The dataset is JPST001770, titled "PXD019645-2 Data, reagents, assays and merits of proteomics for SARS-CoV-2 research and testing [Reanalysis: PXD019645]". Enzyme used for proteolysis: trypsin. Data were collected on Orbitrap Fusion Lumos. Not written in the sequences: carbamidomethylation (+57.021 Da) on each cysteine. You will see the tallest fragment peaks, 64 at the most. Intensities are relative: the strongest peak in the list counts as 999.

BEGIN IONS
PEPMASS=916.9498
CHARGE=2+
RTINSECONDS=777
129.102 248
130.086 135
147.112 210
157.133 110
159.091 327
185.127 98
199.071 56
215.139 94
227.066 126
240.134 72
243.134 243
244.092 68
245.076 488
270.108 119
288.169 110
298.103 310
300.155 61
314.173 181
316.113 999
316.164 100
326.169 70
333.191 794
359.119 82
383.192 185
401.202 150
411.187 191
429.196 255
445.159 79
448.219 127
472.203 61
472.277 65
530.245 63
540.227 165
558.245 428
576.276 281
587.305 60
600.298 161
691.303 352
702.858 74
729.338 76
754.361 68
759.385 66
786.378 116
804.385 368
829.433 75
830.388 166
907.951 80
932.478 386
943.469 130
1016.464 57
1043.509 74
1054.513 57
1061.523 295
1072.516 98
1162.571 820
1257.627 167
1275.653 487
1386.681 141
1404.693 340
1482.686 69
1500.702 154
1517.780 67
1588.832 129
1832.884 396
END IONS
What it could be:
#1 EDALELTEKLDQDWK (confident)
PTMs: none
Molecular formula: C80H125N19O30
Calculated mass: 1831.8840 Da
Error: +0.6 ppm
Matched intensity: 83%
Bonds covered: 13 of 14
Order not shown by the fragments: E1-D2
Marked peaks: y1 +K at 147.112 | y2 +W at 333.191 | y3 +D at 448.219 | y4 +Q at 576.276 | y5 +D at 691.303 | y6 +L at 804.385 | y7 +K at 932.478 | y8 +E at 1061.523 | y9 +T at 1162.571 | y10 +L at 1275.653 | y11 +E at 1404.693 | y11^2 at 702.858 | y12 +L at 1517.780 | y13 +A at 1588.832 | b2 +ED at 245.076 | b3 +A at 316.113 | b4 +L at 429.196 | b11 at 1257.627 | b13 +QD at 1500.702 | y1-H2O at 129.102 | y1-NH3 at 130.086 | y2-NH3 at 316.164 | y6-H2O at 786.378 | y8-H2O at 1043.509 | y11-H2O at 1386.681 | b2-H2O at 227.066 | b3-H2O at 298.103 | b4-H2O at 411.187 | b5-H2O at 540.227 | b7-H2O at 754.361 | b13-H2O at 1482.686 | a4 at 401.202 | parent at 1832.884 | internal AL-CO at 157.133 | internal AL at 185.127 | internal LT at 215.139 | internal LE at 243.134 | internal DQ at 244.092 | internal DAL at 300.155 | internal ALE at 314.173 | internal DQD at 359.119 | internal LDQD at 472.203 | internal LTEK at 472.277 | immonium W at 159.091